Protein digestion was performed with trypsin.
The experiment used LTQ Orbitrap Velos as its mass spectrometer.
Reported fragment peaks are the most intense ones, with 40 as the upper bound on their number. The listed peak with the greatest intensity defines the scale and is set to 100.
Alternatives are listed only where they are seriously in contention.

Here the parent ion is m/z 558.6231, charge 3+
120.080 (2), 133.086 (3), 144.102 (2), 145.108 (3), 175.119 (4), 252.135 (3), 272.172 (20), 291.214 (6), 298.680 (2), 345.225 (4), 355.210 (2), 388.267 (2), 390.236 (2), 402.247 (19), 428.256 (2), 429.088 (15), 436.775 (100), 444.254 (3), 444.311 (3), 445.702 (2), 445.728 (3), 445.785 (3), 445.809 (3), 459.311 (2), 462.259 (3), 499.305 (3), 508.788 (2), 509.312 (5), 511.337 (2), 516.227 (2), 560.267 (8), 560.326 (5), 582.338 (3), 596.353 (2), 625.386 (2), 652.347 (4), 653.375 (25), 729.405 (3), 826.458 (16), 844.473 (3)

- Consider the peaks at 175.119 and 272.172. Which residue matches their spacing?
  The two peaks differ by 97.053; this matches proline (P), residue mass 97.053.

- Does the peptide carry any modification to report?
  Yes (an iTRAQ 4-plex tag on the N-terminus and phosphorylation on T12).

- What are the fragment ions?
  y1 +R 175.119
y2 +P 272.172
b2 +[iTRAQ4plex]-SL 345.225
b3 +G 402.247
b4 +P 499.305
b5 +P 596.353
b6 +G 653.375
y3-H3PO4 355.210
y5-H3PO4 582.338
y6-H3PO4 729.405
y7-H3PO4 826.458
y8-H3PO4++ 462.259
internal GPP 252.135
immonium F 120.080
tag ion 145.108

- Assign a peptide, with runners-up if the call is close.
  #1 [iTRAQ4plex]-SLGPPGPPFNIT[Phospho]PR	very high

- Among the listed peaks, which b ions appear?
  b2, b3, b4, b5 and b6.

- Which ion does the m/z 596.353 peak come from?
  Assignment for m/z 596.353: b5, i.e. the first 5 residues (SLGPP), charge 1+.

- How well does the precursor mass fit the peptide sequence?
  Calc. m/z 558.6226, error +0.9 ppm.

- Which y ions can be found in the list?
  y1 and y2.